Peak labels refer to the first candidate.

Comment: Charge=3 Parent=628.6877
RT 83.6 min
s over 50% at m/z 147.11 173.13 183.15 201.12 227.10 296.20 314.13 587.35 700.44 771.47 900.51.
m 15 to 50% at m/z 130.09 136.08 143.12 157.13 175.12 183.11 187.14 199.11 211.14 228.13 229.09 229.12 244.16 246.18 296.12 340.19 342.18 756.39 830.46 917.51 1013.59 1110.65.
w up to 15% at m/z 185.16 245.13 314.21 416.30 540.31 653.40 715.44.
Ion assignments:
ion	m/z
b3-H2O	296.20
y8	900.51
b2	201.12
y7	771.47
int(PES)	314.13
y1	147.11
y5	587.35
y6	700.44
int(PE)	227.10
int(PL-CO)	183.15
a2	173.13
int(PES-H2O)	296.12
b2-H2O	183.11
int(LNN)	342.18
int(PLE)	340.19
int(PL)	211.14
b7-H2O	756.39
y2	246.18
y10	1110.65
int(NN)	229.09
y1-NH3	130.09
int(LN)	228.13
y9	1013.59
int(PE-CO)	199.11
b5-H2O	540.31
b3	314.21
int(FP)	245.13
Proposed peptide: VTIFPESPLEALNNIVK
Probability: 99%
Other candidates: none in contention
PTMs: none
Formula: C87H142N20O26
Intensity explained: 79%
Cleavages seen: 10 of 16
Source protein: Uncharacterized protein (PTTT1_LOCUS11641, A0A8J9SRN8)
Location: 107-123
Measured neutral mass: 1883.041 Da

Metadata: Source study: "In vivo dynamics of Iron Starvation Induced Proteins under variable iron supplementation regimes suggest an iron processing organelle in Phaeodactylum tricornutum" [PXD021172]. Organism of origin: Phaeodactylum tricornutum. Experimental condition: material: cells. The digestion used trypsin. MS used: Q Exactive Plus.